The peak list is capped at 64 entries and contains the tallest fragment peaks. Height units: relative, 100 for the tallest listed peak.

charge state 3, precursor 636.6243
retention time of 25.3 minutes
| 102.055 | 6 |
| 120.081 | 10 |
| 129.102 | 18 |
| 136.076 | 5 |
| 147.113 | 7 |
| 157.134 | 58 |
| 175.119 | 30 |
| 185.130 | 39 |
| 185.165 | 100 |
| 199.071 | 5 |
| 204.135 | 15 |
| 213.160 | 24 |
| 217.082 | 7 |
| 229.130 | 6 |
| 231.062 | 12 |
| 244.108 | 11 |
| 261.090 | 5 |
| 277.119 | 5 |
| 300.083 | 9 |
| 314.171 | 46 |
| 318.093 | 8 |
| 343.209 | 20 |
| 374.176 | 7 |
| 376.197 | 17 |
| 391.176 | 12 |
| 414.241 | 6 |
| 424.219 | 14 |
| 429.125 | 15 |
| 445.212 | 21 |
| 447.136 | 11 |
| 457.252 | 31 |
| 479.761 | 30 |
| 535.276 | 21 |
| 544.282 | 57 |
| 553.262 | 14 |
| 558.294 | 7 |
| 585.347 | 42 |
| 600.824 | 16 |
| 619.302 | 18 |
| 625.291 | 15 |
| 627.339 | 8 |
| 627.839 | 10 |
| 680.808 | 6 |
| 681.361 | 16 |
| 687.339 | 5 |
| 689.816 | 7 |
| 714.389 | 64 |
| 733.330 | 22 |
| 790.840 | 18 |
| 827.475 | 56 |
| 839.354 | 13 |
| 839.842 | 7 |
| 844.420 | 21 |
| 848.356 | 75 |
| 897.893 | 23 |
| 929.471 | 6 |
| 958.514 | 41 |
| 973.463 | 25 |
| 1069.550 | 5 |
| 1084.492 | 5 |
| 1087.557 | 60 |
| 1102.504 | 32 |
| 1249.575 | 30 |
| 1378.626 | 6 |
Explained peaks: 147.113 -> y1 +K, 204.135 -> y2 +G, 424.219 -> y4 +GY, 553.262 -> y5 +E, 681.361 -> y6 +K, 844.420 -> y7 +Y, 973.463 -> y8 +E, 1102.504 -> y9 +E, 1249.575 -> y10 +F, 625.291 -> y10^2, 1378.626 -> y11 +E, 689.816 -> y11^2, 733.330 -> y12^2 +S, 790.840 -> y13^2 +D, 848.356 -> y14^2 +D, 897.893 -> y15^2 +V, 213.160 -> b2 +LV, 129.102 -> y1-H2O, 1084.492 -> y9-H2O, 680.808 -> y11-H2O^2, 839.354 -> y14-H2O^2, 839.842 -> y14-NH3^2, 185.165 -> a2, 300.083 -> int DDS-H2O, 318.093 -> int DDS, 447.136 -> int DDSE, 102.055 -> imm. E, 120.081 -> imm. F, 136.076 -> imm. Y
Interpretation: LVDDSEFEEYKEGYGK
Est. probability: 0.99
Mods: none
Chemical formula: C85H122N18O32
Theoretical neutral mass: 1906.8473 Da
Mass error: +2.0 ppm
Cleavages seen: 14 of 15
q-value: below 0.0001
Observed mass: 1906.851 Da
Stretches of unproven order: G13-Y14

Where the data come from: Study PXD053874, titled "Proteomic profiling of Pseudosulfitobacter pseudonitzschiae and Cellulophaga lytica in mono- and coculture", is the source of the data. Organisms in this study: Cellulophaga lytica and Pseudosulfitobacter pseudonitzschiae. Conditions of this sample: material: cells from agar colonies; medium: RMAR agar (1.2% agar). Digestion protease: trypsin. Which instrument and fragmentation? Orbitrap Exploris 480 and HCD.